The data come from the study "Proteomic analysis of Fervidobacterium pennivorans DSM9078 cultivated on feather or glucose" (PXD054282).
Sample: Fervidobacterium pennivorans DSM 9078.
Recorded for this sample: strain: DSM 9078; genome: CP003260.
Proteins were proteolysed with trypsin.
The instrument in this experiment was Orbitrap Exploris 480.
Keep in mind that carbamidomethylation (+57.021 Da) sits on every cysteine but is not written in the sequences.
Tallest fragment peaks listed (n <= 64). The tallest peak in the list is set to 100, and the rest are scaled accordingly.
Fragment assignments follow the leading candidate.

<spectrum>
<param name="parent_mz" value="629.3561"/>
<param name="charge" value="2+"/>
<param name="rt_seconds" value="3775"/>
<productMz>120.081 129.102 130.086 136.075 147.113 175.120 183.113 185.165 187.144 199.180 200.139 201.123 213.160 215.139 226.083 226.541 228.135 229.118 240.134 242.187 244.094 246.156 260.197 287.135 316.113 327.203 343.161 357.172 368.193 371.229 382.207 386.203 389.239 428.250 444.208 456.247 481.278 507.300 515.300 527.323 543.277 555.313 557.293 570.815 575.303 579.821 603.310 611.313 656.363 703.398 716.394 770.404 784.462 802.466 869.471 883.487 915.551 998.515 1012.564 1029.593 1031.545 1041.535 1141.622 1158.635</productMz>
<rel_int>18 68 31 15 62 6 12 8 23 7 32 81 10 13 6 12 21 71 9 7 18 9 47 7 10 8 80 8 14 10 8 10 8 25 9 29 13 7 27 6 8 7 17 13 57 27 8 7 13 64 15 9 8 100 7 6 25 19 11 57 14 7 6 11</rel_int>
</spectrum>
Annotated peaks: 147.113: y1, 260.197: y2, 389.239: y3, 575.303: y5, 703.398: y6, 802.466: y7, 915.551: y8, 1029.593: y9, 515.300: y9 2+, 1158.635: y10, 579.821: y10 2+, 229.118: b2, 343.161: b3, 456.247: b4, 555.313: b5, 869.471: b8, 998.515: b9, 129.102: y1-H2O, 130.086: y1-NH3, 242.187: y2-H2O, 371.229: y3-H2O, 557.293: y5-H2O, 784.462: y7-H2O, 1012.564: y9-NH3, 570.815: y10-H2O 2+, 201.123: a2, 428.250: a4, 185.165: int IV-CO, 200.139: int NI-CO, 213.160: int IV, 226.083: int EN-H2O, 228.135: int NI, 244.094: int EN, 316.113: int GEE, 327.203: int NIV, 444.208: int KGEE
Assignment: VENIVKGEELK, very high
PTMs: none
Calculated monoisotopic mass: 1256.6976 Da
Precursor mass error: +0.0 ppm
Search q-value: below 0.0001
Taxon: Fervidobacterium pennivorans
Neutral mass: 1256.698 Da
Peptide ends: one end was not made by the enzyme